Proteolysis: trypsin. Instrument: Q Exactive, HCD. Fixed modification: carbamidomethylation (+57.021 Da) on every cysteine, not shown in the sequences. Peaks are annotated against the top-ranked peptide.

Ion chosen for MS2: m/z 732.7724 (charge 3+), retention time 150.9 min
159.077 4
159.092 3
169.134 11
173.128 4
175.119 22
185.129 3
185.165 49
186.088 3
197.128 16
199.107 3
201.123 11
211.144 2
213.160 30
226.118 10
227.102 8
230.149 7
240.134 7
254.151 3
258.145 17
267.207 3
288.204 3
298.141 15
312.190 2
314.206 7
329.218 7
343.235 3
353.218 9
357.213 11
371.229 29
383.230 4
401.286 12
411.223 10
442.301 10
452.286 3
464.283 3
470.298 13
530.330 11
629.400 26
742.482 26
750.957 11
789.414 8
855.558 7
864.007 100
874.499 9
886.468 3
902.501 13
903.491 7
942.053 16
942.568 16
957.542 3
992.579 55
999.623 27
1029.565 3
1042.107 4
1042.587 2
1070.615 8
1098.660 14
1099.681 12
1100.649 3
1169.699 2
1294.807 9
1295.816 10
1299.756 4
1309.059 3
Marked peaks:
y(1) 175.119
y(2) 288.204
y(3) 401.286
y(4) 530.330
y(5) 629.400
y(6) 742.482
y(7) 855.558
y(9) 999.623
y(12) 1294.807
y(16)²⁺ 864.007
y(18)²⁺ 942.053
y(19)²⁺ 992.579
y(20)²⁺ 1042.107
b(2) 213.160
b(3) 314.206
b(4) 371.229
b(5) 470.298
b(8) 789.414
b(9) 902.501
b(4)-H2O 353.218
b(5)-H2O 452.286
a(2) 185.165
a(4) 343.235
a(5) 442.301
a(9) 874.499
parent²⁺ 1098.660
int TG 159.077
int VP-CO 169.134
int VT-CO 173.128
int AI 185.129
int VP 197.128
int VT 201.123
int IP 211.144
int VTG-H2O 240.134
int GVP 254.151
int VTG 258.145
int VTGV 357.213
y(12) 13C 1295.816
Rank 1: IVTGVPEAIPVVGSLLVELLR with a sodium ion in place of a proton (+21.982 Da); the site is not settled
P(correct): 90%